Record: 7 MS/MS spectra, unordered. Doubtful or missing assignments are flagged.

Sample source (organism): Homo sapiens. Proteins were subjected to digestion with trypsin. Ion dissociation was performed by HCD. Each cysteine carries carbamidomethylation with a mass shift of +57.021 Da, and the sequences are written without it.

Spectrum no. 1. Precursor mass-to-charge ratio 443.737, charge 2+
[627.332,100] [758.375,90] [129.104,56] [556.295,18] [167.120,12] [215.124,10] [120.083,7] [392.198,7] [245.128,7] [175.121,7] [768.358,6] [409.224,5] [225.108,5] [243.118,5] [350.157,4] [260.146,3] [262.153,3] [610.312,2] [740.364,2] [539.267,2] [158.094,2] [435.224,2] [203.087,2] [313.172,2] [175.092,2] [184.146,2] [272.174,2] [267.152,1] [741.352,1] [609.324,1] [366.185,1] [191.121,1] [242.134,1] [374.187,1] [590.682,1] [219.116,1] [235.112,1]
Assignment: KMAFFSR
Match confidence: near certain
Alternative assignments: nothing close
Calculated monoisotopic mass: 885.4531 Da
Protein: Integrin beta-8 (ITGB8, P26012)
What each peak is:
[627.332,100] [y5] [758.375,90] [y6] [129.104,56] [?] [556.295,18] [y4] [167.120,12] [?] [215.124,10] [?] [120.083,7] [imm. F] [392.198,7] [y3-17] [245.128,7] [y2-17] [175.121,7] [y1] [768.358,6] [?] [409.224,5] [y3] [225.108,5] [?] [243.118,5] [b2-17] [350.157,4] [internal-MAF] [260.146,3] [b2] [262.153,3] [y2] [610.312,2] [y5-17] [740.364,2] [y6-18] [539.267,2] [y4-17] [158.094,2] [y1-17] [435.224,2] [precursor-17^2+] [203.087,2] [internal-MA] [313.172,2] [b3-18] [175.092,2] [internal-MA-28] [184.146,2] [?] [272.174,2] [?] [267.152,1] [?] [741.352,1] [y6-17] [609.324,1] [y5-18] [366.185,1] [internal-AFF] [191.121,1] [internal-AF-28] [242.134,1] [b2-18] [374.187,1] [?] [590.682,1] [?] [219.116,1] [internal-AF] [235.112,1] [internal-FS]

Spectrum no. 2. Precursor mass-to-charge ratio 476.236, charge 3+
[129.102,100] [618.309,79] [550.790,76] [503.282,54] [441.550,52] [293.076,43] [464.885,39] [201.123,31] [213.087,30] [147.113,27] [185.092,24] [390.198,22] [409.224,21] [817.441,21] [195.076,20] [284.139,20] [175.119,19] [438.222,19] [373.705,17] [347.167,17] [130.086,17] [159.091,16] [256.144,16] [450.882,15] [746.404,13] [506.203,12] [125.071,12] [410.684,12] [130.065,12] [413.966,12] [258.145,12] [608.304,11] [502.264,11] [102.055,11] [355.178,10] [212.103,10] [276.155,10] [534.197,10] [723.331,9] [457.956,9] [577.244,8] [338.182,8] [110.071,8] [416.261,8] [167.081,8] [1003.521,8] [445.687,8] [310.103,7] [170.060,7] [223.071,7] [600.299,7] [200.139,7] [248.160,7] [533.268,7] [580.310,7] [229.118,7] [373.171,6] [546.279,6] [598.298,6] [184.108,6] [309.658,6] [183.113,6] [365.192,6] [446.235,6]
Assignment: NPDPWAKN(+0.98)LNEK
Match confidence: near certain
Alternative assignments: nothing close
Calculated monoisotopic mass: 1425.6888 Da
Protein: Serotransferrin (TF, P02787)
What each peak is:
[129.102,100] [y1-18] [618.309,79] [y5] [550.790,76] [y9^2+] [503.282,54] [y4] [441.550,52] [?] [293.076,43] [?] [464.885,39] [?] [201.123,31] [internal-N(+0.98)L-28] [213.087,30] [internal-PD] [147.113,27] [y1] [185.092,24] [internal-PD-28] [390.198,22] [y3] [409.224,21] [y7^2+] [817.441,21] [y7] [195.076,20] [b2-17] [284.139,20] [internal-PW] [175.119,19] [?] [438.222,19] [y11^3+] [373.705,17] [y6^2+] [347.167,17] [?] [130.086,17] [y1-17] [159.091,16] [imm. W] [256.144,16] [internal-PW-28] [450.882,15] [?] [746.404,13] [y6] [506.203,12] [?] [125.071,12] [?] [410.684,12] [?] [130.065,12] [?] [413.966,12] [?] [258.145,12] [y2-18] [608.304,11] [y10^2+] [502.264,11] [y8^2+] [102.055,11] [imm. E] [355.178,10] [internal-PWA] [212.103,10] [b2] [276.155,10] [y2] [534.197,10] [?] [723.331,9] [?] [457.956,9] [?] [577.244,8] [?] [338.182,8] [?] [110.071,8] [?] [416.261,8] [?] [167.081,8] [?] [1003.521,8] [y8] [445.687,8] [?] [310.103,7] [b3-17] [170.060,7] [?] [223.071,7] [?] [600.299,7] [y5-18] [200.139,7] [internal-AK] [248.160,7] [?] [533.268,7] [?] [580.310,7] [?] [229.118,7] [internal-N(+0.98)L] [373.171,6] [y3-17] [546.279,6] [?] [598.298,6] [internal-PWAKN(+0.98)] [184.108,6] [a2] [309.658,6] [y5^2+] [183.113,6] [?] [365.192,6] [y6-17^2+] [446.235,6] [?]

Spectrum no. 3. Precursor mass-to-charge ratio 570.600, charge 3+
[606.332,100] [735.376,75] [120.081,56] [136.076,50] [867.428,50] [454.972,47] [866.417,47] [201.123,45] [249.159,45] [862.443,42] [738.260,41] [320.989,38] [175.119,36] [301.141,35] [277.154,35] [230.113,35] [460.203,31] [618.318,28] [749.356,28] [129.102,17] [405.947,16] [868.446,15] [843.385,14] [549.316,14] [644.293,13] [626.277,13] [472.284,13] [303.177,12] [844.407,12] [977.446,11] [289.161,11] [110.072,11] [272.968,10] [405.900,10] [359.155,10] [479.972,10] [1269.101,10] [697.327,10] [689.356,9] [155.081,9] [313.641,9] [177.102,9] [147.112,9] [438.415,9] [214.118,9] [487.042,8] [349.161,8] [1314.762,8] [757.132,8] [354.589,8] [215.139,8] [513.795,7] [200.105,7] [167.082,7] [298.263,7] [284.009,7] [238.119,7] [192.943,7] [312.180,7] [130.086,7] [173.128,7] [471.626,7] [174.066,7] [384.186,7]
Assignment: TQETPSAQMEGFLNR via the M+1 peak
Match confidence: very likely
Alternative assignments: TQETPSAQ(+0.98)MEGFLNR - long shot
The 1 Da shift has two readings: isotope or deamidation.
Calculated monoisotopic mass: 1707.7886 Da
Protein: Spectrin beta chain, non-erythrocytic 1 (SPTBN1, Q01082)
What each peak is under the best match:
[606.332,100] [y5] [735.376,75] [y6] [120.081,56] [imm. F] [136.076,50] [?] [867.428,50] [y7 M+1] [454.972,47] [?] [866.417,47] [y7] [201.123,45] [?] [249.159,45] [?] [862.443,42] [?] [738.260,41] [?] [320.989,38] [?] [175.119,36] [y1] [301.141,35] [?] [277.154,35] [?] [230.113,35] [b2] [460.203,31] [b4] [618.318,28] [?] [749.356,28] [?] [129.102,17] [?] [405.947,16] [?] [868.446,15] [?] [843.385,14] [b8] [549.316,14] [y4] [644.293,13] [b6] [626.277,13] [b6-18] [472.284,13] [?] [303.177,12] [?] [844.407,12] [?] [977.446,11] [y8-17] [289.161,11] [y2] [110.072,11] [?] [272.968,10] [?] [405.900,10] [?] [359.155,10] [b3] [479.972,10] [?] [1269.101,10] [?] [697.327,10] [?] [689.356,9] [?] [155.081,9] [?] [313.641,9] [?] [177.102,9] [?] [147.112,9] [?] [438.415,9] [?] [214.118,9] [?] [487.042,8] [?] [349.161,8] [?] [1314.762,8] [?] [757.132,8] [?] [354.589,8] [?] [215.139,8] [?] [513.795,7] [?] [200.105,7] [?] [167.082,7] [?] [298.263,7] [?] [284.009,7] [?] [238.119,7] [?] [192.943,7] [?] [312.180,7] [?] [130.086,7] [?] [173.128,7] [?] [471.626,7] [?] [174.066,7] [?] [384.186,7] [internal-PSAQ]

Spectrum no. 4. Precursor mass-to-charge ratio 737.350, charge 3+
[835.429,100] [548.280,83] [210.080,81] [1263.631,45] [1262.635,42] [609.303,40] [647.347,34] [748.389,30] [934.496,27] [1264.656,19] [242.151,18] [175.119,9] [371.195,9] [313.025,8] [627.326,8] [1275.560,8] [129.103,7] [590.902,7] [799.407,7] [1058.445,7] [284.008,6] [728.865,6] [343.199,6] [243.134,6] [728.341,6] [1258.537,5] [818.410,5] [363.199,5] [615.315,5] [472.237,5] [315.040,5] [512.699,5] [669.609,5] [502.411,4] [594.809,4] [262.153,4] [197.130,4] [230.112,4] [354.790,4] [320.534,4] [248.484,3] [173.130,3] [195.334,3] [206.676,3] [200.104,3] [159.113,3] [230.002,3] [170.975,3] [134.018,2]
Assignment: GALETDNSNSSAQVSTVGQTSR via the M+1 peak
Match confidence: very likely
Alternative assignments: nothing close
Calculated monoisotopic mass: 2208.0254 Da
Protein: Trinucleotide repeat-containing gene 6B protein (TNRC6B, Q9UPQ9)
What each peak is:
[835.429,100] [y8] [548.280,83] [y5] [210.080,81] [?] [1263.631,45] [?] [1262.635,42] [?] [609.303,40] [?] [647.347,34] [y6] [748.389,30] [y7] [934.496,27] [y9] [1264.656,19] [?] [242.151,18] [b3] [175.119,9] [y1] [371.195,9] [b4] [313.025,8] [?] [627.326,8] [?] [1275.560,8] [b13] [129.103,7] [?] [590.902,7] [?] [799.407,7] [?] [1058.445,7] [b11-18] [284.008,6] [?] [728.865,6] [?] [343.199,6] [a4] [243.134,6] [internal-LE] [728.341,6] [?] [1258.537,5] [?] [818.410,5] [y8-17] [363.199,5] [y3] [615.315,5] [?] [472.237,5] [b5] [315.040,5] [?] [512.699,5] [?] [669.609,5] [?] [502.411,4] [?] [594.809,4] [?] [262.153,4] [y2] [197.130,4] [?] [230.112,4] [internal-QT] [354.790,4] [?] [320.534,4] [?] [248.484,3] [?] [173.130,3] [?] [195.334,3] [?] [206.676,3] [?] [200.104,3] [internal-AQ] [159.113,3] [?] [230.002,3] [?] [170.975,3] [?] [134.018,2] [?]

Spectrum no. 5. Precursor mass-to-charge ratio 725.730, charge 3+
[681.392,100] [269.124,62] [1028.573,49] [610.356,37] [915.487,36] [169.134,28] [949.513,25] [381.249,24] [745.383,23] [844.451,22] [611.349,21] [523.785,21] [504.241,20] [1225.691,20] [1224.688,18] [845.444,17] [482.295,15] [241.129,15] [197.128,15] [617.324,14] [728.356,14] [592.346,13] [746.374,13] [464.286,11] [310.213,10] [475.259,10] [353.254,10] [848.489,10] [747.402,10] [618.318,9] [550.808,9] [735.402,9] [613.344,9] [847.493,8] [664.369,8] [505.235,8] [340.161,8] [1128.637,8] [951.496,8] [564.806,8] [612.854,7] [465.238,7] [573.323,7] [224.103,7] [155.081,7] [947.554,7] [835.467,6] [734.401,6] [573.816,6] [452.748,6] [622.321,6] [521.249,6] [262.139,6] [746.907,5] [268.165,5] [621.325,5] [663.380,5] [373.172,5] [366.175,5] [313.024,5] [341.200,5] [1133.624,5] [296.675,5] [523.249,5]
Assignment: (+42.01)-LGGLTQAPGNPVLAVQINQDK
Match confidence: very likely
Alternative assignments: nothing close
Calculated monoisotopic mass: 2174.1695 Da
Protein: Splicing factor U2AF 65 kDa subunit (U2AF2, P26368)
What each peak is:
[681.392,100] [?] [269.124,62] [internal-PGN] [1028.573,49] [y9] [610.356,37] [?] [915.487,36] [y8] [169.134,28] [?] [949.513,25] [?] [381.249,24] [internal-PVLA] [745.383,23] [y6] [844.451,22] [y7] [611.349,21] [?] [523.785,21] [?] [504.241,20] [y4] [1225.691,20] [y11 M+1] [1224.688,18] [y11] [845.444,17] [?] [482.295,15] [?] [241.129,15] [?] [197.128,15] [?] [617.324,14] [y5] [728.356,14] [y6-17] [592.346,13] [?] [746.374,13] [?] [464.286,11] [?] [310.213,10] [internal-PVL] [475.259,10] [?] [353.254,10] [?] [848.489,10] [?] [747.402,10] [?] [618.318,9] [?] [550.808,9] [?] [735.402,9] [?] [613.344,9] [?] [847.493,8] [?] [664.369,8] [?] [505.235,8] [?] [340.161,8] [internal-APGN] [1128.637,8] [?] [951.496,8] [b10] [564.806,8] [?] [612.854,7] [y11^2+] [465.238,7] [?] [573.323,7] [?] [224.103,7] [?] [155.081,7] [?] [947.554,7] [?] [835.467,6] [?] [734.401,6] [?] [573.816,6] [?] [452.748,6] [?] [622.321,6] [?] [521.249,6] [?] [262.139,6] [y2] [746.907,5] [y14^2+] [268.165,5] [?] [621.325,5] [?] [663.380,5] [?] [373.172,5] [y3-17] [366.175,5] [internal-PGNP] [313.024,5] [?] [341.200,5] [?] [1133.624,5] [?] [296.675,5] [?] [523.249,5] [?]

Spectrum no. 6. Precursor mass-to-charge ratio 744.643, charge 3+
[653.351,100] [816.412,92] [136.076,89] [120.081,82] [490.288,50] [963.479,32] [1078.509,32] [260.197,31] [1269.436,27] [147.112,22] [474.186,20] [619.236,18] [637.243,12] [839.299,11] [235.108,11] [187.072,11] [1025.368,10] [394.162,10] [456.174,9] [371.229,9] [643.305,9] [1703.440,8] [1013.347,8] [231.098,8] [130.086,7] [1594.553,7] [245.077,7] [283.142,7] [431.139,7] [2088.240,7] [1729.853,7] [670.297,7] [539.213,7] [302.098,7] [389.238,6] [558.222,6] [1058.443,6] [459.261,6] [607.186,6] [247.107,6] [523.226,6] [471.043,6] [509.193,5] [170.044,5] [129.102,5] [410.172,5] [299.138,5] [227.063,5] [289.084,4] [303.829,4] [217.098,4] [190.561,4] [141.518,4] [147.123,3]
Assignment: VGDSDYSDGEEDFYYTEIK
Match confidence: near certain
Alternative assignments: nothing close
Calculated monoisotopic mass: 2230.9066 Da
Protein: Zinc finger protein 704 (ZNF704, Q6ZNC4)
What each peak is:
[653.351,100] [y5] [816.412,92] [y6] [136.076,89] [imm. Y] [120.081,82] [imm. F] [490.288,50] [y4] [963.479,32] [y7] [1078.509,32] [y8] [260.197,31] [y2] [1269.436,27] [b12] [147.112,22] [y1] [474.186,20] [b5] [619.236,18] [b6-18] [637.243,12] [b6] [839.299,11] [b8] [235.108,11] [?] [187.072,11] [internal-GE] [1025.368,10] [b10] [394.162,10] [internal-YTE] [456.174,9] [b5-18] [371.229,9] [y3-18] [643.305,9] [?] [1703.440,8] [?] [1013.347,8] [?] [231.098,8] [internal-TE] [130.086,7] [y1-17] [1594.553,7] [?] [245.077,7] [internal-ED] [283.142,7] [?] [431.139,7] [internal-DGEE] [2088.240,7] [?] [1729.853,7] [?] [670.297,7] [?] [539.213,7] [?] [302.098,7] [internal-DGE] [389.238,6] [y3] [558.222,6] [?] [1058.443,6] [?] [459.261,6] [?] [607.186,6] [?] [247.107,6] [?] [523.226,6] [?] [471.043,6] [?] [509.193,5] [?] [170.044,5] [?] [129.102,5] [a2] [410.172,5] [?] [299.138,5] [?] [227.063,5] [?] [289.084,4] [?] [303.829,4] [?] [217.098,4] [?] [190.561,4] [?] [141.518,4] [?] [147.123,3] [?]

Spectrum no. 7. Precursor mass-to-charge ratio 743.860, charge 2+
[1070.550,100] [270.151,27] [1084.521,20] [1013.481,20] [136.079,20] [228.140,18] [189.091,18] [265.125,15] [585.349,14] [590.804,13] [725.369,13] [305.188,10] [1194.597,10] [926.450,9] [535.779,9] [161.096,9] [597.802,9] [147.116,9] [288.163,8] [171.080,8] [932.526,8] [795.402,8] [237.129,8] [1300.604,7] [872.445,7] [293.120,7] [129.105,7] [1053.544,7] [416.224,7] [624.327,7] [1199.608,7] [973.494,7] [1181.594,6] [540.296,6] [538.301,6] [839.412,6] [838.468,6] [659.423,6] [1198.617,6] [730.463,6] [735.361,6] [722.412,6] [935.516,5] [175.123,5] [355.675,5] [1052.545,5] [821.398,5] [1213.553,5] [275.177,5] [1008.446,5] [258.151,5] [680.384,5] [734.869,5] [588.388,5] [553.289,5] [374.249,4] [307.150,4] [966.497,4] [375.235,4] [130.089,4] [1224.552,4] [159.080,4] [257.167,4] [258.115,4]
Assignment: TSVQ(+0.98)PTFTASQYR
Match confidence: toss-up
Alternative assignments: TSVQPTFTASQYR via the M+1 peak - long shot
The 1 Da shift has two readings: isotope or deamidation.
What each peak is under the best match:
[1070.550,100] [?] [270.151,27] [?] [1084.521,20] [?] [1013.481,20] [?] [136.079,20] [?] [228.140,18] [?] [189.091,18] [?] [265.125,15] [?] [585.349,14] [?] [590.804,13] [?] [725.369,13] [y6] [305.188,10] [?] [1194.597,10] [?] [926.450,9] [?] [535.779,9] [?] [161.096,9] [?] [597.802,9] [?] [147.116,9] [?] [288.163,8] [?] [171.080,8] [?] [932.526,8] [?] [795.402,8] [?] [237.129,8] [?] [1300.604,7] [?] [872.445,7] [?] [293.120,7] [?] [129.105,7] [?] [1053.544,7] [?] [416.224,7] [?] [624.327,7] [?] [1199.608,7] [?] [973.494,7] [?] [1181.594,6] [?] [540.296,6] [?] [538.301,6] [?] [839.412,6] [?] [838.468,6] [?] [659.423,6] [?] [1198.617,6] [?] [730.463,6] [?] [735.361,6] [precursor-17^2+] [722.412,6] [?] [935.516,5] [?] [175.123,5] [?] [355.675,5] [?] [1052.545,5] [?] [821.398,5] [?] [1213.553,5] [?] [275.177,5] [?] [1008.446,5] [?] [258.151,5] [?] [680.384,5] [?] [734.869,5] [precursor-18^2+] [588.388,5] [?] [553.289,5] [?] [374.249,4] [?] [307.150,4] [?] [966.497,4] [?] [375.235,4] [?] [130.089,4] [?] [1224.552,4] [?] [159.080,4] [?] [257.167,4] [?] [258.115,4] [?]